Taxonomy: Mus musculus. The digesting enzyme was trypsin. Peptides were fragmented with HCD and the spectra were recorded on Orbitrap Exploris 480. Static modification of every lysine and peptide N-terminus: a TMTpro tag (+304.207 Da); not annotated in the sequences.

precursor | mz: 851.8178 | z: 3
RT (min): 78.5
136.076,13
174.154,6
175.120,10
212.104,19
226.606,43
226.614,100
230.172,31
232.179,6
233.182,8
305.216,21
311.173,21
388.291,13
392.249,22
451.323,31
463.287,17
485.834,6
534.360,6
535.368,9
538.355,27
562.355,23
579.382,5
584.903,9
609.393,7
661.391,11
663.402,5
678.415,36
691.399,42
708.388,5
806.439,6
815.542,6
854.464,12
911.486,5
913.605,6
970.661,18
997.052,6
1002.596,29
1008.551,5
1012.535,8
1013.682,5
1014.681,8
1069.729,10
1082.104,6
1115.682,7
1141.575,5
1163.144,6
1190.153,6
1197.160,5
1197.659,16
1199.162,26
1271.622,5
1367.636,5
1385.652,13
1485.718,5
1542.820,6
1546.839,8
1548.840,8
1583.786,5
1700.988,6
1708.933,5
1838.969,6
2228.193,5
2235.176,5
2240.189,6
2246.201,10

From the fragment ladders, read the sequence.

Precursor at m/z 851.8178 and 3+, hence neutral mass 2552.432 Da.

The y-ion series, read from the C-terminus, with a start of 19.018 (water plus a proton):
y1 451.323: +432.305 = K(+304.21)
y2 538.355: +87.032 = S
y3 970.661: +432.306 = K(+304.21)
y4 1069.729: +99.068 = V
From the last y ion to the whole peptide (MH+): 1483.71 = a gap that this step does not resolve

b ladder as read from the N-terminus, with a proton (1.007) as the base:
b1 392.249: +391.242 = S with the terminal +304.21
b2 463.287: +71.038 = A
b3 562.355: +99.068 = V
b4 691.399: +129.044 = E
b5 854.464: +163.065 = Y
b6 911.486: +57.022 = G
b7 1012.535: +101.049 = T
b8 1141.575: +129.040 = E
b10 1385.652: +244.077 = tentatively D + E, or M(+15.99) + P, order unknown
b12 1583.786: +198.134 = tentatively V + V
Subtract the last b ion from the whole peptide (MH+, less water): 951.64 = a gap that this step does not resolve

Given the precursor mass, the b ion at 1385.652 and the y ion at 1069.729 break bonds that are 99.07 apart: V

These steps get as far as SAVEYGTE[244.077]VVKSK, leaving the gaps open.

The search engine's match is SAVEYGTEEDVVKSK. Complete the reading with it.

244.077 = ED (calculated 244.070)
Total: 2552.416 Da calculated, 2552.432 Da from the precursor.

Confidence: very high
Fragment ions:
- immonium Y, 136.076
- whole tag, 305.216
- b1, 392.249
- y1, 451.323
- b2, 463.287
- y3^2+, 485.834
- a3, 534.360
- y4^2+, 535.368
- y2, 538.355
- b3, 562.355
- y5^2+, 584.903
- a4, 663.402
- b4, 691.399
- b5, 854.464
- b6, 911.486
- y3, 970.661
- b13^2+, 1008.551
- b7, 1012.535
- y4, 1069.729
- b8, 1141.575
- b10-18, 1367.636
- b10, 1385.652
- b12, 1583.786